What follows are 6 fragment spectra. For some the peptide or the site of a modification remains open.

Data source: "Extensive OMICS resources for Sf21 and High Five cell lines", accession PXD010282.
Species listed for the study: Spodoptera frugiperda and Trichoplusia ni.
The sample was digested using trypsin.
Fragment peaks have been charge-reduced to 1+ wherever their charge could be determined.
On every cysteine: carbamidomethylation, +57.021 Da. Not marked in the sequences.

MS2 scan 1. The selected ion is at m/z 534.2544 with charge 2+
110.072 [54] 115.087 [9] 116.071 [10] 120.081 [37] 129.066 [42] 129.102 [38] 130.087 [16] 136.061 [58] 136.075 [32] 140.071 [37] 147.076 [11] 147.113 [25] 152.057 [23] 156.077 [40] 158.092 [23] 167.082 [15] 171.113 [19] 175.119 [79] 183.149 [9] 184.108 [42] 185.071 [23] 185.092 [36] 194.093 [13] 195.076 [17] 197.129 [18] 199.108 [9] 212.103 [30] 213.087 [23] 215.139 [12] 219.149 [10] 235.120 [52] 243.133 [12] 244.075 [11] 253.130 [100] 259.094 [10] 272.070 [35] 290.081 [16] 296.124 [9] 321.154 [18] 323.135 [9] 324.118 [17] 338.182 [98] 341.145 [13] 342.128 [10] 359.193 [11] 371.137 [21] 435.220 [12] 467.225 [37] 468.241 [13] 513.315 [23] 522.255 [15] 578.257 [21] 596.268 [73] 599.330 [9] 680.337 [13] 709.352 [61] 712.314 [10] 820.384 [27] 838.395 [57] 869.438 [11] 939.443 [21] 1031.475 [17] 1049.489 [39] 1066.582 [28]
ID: QTELEEYR (99%)
PTMs: none
Elemental formula: C45H70N12O18
Annotated peaks: y1 +R at 175.12, y2 +Y at 338.18, y3 +E at 467.23, y4 +E at 596.27, y5 +L at 709.35, y6 +E at 838.40, y7 +T at 939.44, y1-NH3 at 158.09, y2-NH3 at 321.15, y4-H2O at 578.26, y6-H2O at 820.38, b2-H2O at 212.10, b2-NH3 at 213.09, b3-H2O at 341.15, b3-NH3 at 342.13, b6-H2O at 712.31, Imm-Y at 136.08

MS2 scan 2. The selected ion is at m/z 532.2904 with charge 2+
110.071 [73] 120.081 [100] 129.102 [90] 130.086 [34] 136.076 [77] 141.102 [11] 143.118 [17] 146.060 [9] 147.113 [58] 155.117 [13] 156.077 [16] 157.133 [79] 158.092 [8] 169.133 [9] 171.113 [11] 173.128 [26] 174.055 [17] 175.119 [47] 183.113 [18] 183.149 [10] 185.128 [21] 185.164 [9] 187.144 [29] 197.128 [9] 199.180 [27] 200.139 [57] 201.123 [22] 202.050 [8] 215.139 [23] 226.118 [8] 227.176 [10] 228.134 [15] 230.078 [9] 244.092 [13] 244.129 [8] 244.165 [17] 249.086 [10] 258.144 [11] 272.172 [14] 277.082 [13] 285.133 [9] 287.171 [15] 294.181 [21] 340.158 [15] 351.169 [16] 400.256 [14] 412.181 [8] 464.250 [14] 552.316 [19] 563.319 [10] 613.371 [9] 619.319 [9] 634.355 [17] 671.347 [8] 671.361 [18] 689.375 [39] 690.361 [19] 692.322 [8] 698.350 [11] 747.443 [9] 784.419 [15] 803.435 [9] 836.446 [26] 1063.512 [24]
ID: NLDNLSLFK (25%) or other (75%)
Annotated peaks: y1 +K at 147.11, y2 +F at 294.18, y7 at 836.45, b2 +NL at 228.13, y1-H2O at 129.10, y1-NH3 at 130.09, a2 at 200.14, Imm-F at 120.08

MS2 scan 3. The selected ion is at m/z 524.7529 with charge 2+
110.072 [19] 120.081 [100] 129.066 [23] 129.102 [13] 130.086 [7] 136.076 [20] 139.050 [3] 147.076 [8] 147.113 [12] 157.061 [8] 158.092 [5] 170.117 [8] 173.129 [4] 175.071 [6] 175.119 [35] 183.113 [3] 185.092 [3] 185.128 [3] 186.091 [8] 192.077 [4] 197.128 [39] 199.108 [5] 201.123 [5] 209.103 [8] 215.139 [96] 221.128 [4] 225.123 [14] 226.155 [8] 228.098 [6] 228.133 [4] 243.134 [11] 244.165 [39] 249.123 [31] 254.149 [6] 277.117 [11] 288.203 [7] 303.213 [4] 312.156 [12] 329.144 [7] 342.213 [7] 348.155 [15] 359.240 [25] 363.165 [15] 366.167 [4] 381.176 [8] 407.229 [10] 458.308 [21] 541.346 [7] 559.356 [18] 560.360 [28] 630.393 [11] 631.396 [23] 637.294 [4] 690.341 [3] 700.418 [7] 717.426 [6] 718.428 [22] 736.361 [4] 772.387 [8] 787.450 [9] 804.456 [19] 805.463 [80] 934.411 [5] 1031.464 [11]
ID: FETTYYPK (40%) or other (60%)
Annotated peaks: y1 +K at 147.11, y2 +P at 244.17, y3 +Y at 407.23, y6 +TTY at 772.39, b2 +FE at 277.12, y1-H2O at 129.10, y1-NH3 at 130.09, y2-H2O at 226.16, a2 at 249.12, int. TTY-H2O at 348.16, int. TTY at 366.17, Imm-F at 120.08, Imm-Y at 136.08

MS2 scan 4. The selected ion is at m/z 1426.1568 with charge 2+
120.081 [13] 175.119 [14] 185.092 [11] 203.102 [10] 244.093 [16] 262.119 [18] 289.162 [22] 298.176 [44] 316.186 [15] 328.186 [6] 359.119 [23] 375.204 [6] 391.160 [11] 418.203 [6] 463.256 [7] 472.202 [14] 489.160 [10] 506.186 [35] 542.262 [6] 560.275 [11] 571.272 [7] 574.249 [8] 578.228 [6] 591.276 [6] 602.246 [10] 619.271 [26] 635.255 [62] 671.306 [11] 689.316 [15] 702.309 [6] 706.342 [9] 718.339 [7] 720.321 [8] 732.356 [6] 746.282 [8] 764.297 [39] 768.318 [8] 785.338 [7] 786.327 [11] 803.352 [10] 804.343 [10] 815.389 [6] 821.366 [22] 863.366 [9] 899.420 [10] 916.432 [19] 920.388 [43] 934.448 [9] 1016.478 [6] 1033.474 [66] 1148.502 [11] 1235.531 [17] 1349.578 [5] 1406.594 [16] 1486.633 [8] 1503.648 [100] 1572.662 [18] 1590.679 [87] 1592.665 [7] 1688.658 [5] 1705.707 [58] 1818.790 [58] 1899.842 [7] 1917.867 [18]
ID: TTIFNEDIVIDSPGNSDLGVEGCENR (99%)
PTMs: only the fixed ones
Elemental formula: C118H187N33O47S
Annotated peaks: y1 +R at 175.12, y2 +N at 289.16, y3 +E at 418.20, y5 +GC at 635.26, y6 +E at 764.30, y7 +V at 863.37, y8 +G at 920.39, y9 +L at 1033.47, y10 +D at 1148.50, y11 +S at 1235.53, y12 +N at 1349.58, y13 +G at 1406.59, y14 +P at 1503.65, y15 +S at 1590.68, y16 +D at 1705.71, y17 +I at 1818.79, y18 +V at 1917.87, b2 +TT at 203.10, b3 +I at 316.19, b4 +F at 463.26, b6 +NE at 706.34, b7 +D at 821.37, b8 +I at 934.45, y6-H2O at 746.28, y14-NH3 at 1486.63, y15-H2O at 1572.66, y18-H2O at 1899.84, b2-H2O at 185.09, b3-H2O at 298.18, b5-NH3 at 560.28, b6-NH3 at 689.32, b7-H2O at 803.35, b7-NH3 at 804.34, b8-H2O at 916.43, int. NE at 244.09, int. FN at 262.12, int. DIV at 328.19, int. NED at 359.12, int. IFN at 375.20, int. FNE at 391.16, int. NEDI at 472.20, int. FNED at 506.19, Imm-F at 120.08

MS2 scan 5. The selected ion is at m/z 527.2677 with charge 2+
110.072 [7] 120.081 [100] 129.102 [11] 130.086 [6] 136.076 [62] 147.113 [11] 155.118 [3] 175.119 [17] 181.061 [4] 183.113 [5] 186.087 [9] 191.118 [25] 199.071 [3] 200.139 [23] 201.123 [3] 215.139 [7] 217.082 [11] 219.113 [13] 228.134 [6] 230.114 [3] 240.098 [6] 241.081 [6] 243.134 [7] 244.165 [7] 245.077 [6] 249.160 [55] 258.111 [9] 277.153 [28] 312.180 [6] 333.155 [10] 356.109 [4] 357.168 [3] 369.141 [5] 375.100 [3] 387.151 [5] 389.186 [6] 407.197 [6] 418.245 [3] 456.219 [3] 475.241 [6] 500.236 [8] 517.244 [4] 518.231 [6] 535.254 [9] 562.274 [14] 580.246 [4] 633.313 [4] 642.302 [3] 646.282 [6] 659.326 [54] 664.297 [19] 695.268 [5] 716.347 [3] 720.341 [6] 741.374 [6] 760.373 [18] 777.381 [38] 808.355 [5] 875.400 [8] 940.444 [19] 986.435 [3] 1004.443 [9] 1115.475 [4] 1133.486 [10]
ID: IYIEQEMK (98%)
PTMs: none
Elemental formula: C47H76N10O15S
Annotated peaks: y1 +K at 147.11, y3 +EM at 407.20, y4 +Q at 535.25, y5 +E at 664.30, y6 +I at 777.38, y7 +Y at 940.44, b2 +IY at 277.15, y1-H2O at 129.10, y1-NH3 at 130.09, y3-H2O at 389.19, y4-H2O at 517.24, y4-NH3 at 518.23, y5-H2O at 646.28, a2 at 249.16, int. EQE-H2O at 369.14, int. EQE at 387.15, int. IEQE at 500.24, Imm-Y at 136.08

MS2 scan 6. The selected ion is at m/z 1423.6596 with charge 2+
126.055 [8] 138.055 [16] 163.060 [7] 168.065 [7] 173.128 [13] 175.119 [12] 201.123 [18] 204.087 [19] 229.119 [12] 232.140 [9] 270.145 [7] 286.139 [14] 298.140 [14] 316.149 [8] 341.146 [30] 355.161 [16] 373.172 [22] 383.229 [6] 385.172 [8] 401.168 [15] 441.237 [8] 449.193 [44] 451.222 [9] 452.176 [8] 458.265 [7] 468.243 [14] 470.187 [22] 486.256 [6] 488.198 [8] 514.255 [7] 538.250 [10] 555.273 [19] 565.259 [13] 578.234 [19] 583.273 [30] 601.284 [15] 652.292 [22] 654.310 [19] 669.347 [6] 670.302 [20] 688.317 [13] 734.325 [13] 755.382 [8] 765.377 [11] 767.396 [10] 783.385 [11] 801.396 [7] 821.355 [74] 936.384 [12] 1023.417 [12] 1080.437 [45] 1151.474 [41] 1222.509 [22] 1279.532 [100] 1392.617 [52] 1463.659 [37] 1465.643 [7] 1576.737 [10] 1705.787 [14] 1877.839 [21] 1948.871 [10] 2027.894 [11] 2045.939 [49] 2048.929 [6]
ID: SLGDLDSLPAGDELALGAAGSDSGVEGCGR (99%)
PTMs: only the fixed ones
Elemental formula: C115H188N34O48S
Annotated peaks: y1 +R at 175.12, y2 +G at 232.14, y4 +GC at 449.19, y5 +E at 578.23, y7 +GV at 734.33, y8 +S at 821.36, y9 +D at 936.38, y10 +S at 1023.42, y11 +G at 1080.44, y12 +A at 1151.47, y13 +A at 1222.51, y14 +G at 1279.53, y15 +L at 1392.62, y16 +A at 1463.66, y17 +L at 1576.74, y18 +E at 1705.79, y20 +GD at 1877.84, y21 +A at 1948.87, b2 +SL at 201.12, b4 +GD at 373.17, b5 +L at 486.26, b6 +D at 601.28, b7 +S at 688.32, b8 +L at 801.40, y22-H2O at 2027.89, b4-H2O at 355.16, b5-H2O at 468.24, b6-H2O at 583.27, b7-H2O at 670.30, b8-H2O at 783.39, a2 at 173.13, int. DL at 229.12, int. LGD at 286.14, int. LDS-H2O at 298.14, int. LDS at 316.15, int. PAGD at 341.15, int. GDLD at 401.17, int. PAGDE at 470.19